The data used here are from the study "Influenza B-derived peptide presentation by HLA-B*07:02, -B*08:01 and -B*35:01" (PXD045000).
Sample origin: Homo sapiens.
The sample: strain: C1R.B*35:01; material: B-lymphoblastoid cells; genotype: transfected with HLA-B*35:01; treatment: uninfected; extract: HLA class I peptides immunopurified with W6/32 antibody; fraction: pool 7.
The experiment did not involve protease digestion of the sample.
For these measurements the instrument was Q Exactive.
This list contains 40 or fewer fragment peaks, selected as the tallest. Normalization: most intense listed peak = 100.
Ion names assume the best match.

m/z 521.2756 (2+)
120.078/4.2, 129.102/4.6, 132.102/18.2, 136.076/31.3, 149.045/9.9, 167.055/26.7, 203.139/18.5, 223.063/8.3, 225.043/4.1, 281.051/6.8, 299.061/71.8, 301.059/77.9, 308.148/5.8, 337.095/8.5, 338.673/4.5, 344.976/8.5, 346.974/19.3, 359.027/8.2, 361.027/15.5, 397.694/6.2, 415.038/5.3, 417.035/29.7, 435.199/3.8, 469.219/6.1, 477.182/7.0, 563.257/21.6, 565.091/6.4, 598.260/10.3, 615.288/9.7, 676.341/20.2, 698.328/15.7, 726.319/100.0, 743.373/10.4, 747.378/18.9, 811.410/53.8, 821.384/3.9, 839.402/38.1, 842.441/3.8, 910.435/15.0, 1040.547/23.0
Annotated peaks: [(132.102, "y1"), (136.076, "Y immonium"), (203.139, "y2"), (435.199, "int PAHE"), (469.219, "b4"), (563.257, "int PAHEQ"), (598.260, "b5"), (676.341, "int PAHEQI"), (698.328, "a6"), (726.319, "b6"), (811.410, "a7"), (821.384, "b7-H2O"), (839.402, "b7"), (910.435, "b8")]
First choice: YPAHEQIAL
Assignment confidence: 0.75
Competing matches: FHPSEQLAL (prob. 0.20)
More than one sequence is compatible with the scan.
Observed mass: 1040.537 Da